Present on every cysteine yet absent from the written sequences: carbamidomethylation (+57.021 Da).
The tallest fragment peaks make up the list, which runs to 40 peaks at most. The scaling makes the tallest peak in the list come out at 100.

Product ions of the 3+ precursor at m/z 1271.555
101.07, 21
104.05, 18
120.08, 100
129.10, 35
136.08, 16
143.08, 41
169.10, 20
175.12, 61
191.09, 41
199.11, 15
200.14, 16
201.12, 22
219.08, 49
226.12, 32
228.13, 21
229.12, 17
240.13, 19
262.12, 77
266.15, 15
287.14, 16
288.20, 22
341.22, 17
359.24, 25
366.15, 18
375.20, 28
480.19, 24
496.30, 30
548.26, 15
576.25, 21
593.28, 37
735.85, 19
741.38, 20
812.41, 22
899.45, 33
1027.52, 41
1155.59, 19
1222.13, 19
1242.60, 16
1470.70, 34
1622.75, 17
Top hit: unknown
Observed mass: 3811.643 Da

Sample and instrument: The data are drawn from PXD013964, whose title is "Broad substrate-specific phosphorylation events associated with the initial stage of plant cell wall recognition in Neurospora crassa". The sample derives from Neurospora crassa. Conditions of this sample: strain: FGSC 2489; genotype: wild type; medium: Vogel's salts, pre-grown on 2% sucrose; treatment: D-glucose; dose: 2 mM; time: 2 minute; extract: IMAC phosphopeptide enrichment. Acquired on Q Exactive.